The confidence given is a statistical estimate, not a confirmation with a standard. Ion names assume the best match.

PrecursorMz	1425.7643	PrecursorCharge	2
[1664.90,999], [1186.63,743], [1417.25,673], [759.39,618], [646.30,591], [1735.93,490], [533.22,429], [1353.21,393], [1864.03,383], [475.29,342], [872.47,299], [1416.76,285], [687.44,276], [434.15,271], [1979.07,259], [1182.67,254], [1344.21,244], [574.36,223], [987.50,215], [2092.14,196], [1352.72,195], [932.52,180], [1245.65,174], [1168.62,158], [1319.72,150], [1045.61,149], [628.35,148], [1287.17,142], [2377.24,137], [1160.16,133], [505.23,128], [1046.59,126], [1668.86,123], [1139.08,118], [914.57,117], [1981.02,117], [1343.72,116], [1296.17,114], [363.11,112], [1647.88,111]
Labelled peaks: no ion series assigned
Candidate sequences: unknown

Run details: The sample material stems from Nematostella vectensis. For digestion, trypsin was used. These are HCD spectra acquired on Q Exactive.